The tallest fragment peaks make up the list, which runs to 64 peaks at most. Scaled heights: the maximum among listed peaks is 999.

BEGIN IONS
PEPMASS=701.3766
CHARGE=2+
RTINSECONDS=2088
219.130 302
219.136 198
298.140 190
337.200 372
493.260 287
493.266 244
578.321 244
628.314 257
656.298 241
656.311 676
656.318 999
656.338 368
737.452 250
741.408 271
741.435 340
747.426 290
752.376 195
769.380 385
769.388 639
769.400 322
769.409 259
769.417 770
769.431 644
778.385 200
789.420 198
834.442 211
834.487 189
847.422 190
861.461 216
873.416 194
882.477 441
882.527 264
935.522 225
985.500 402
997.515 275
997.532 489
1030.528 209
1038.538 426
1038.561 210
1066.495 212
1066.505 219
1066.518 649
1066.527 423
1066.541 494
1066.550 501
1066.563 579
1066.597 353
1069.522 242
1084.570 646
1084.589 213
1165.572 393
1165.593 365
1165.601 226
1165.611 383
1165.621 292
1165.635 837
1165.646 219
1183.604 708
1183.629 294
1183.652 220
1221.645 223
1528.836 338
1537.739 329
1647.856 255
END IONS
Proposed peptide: HAGVQYILDSVIS, probability 99%
Molecular formula: C63H100N16O20 | Calculated monoisotopic mass: 1400.7300 Da | Intensity explained: 23% | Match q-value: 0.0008 | Protein: Lysosomal alpha-mannosidase (MAN2B1, O00754) | Taxon: Homo sapiens | Stretches of unproven order: H1-Q5, I12-S13
Annotation: 656.318 -> b_6 | 1183.604 -> b_11 | 1084.570 -> b_10 | 882.477 -> b_8 | 1066.527 -> b_10-H2O | 769.400 -> b_7 | 493.260 -> b_5 | 997.515 -> b_9 | 741.408 -> a_7 | 628.314 -> a_6 | 1165.601 -> b_11-H2O | 219.136 -> y_2 | 752.376 -> b_7-NH3

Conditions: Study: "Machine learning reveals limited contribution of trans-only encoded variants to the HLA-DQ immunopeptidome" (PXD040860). The sample comes from Homo sapiens. Sample details: run type: fraction series; strain: IHW09063; material: HLA-homozygous B lymphoblastoid cells; medium: RPMI with 15% fetal bovine serum and sodium pyruvate; extract: HLA-DQ-bound peptides (SPVL3 antibody affinity eluate); fraction: RP-HPLC fraction 25. Protease digestion: not performed. MS used: TripleTOF 5600.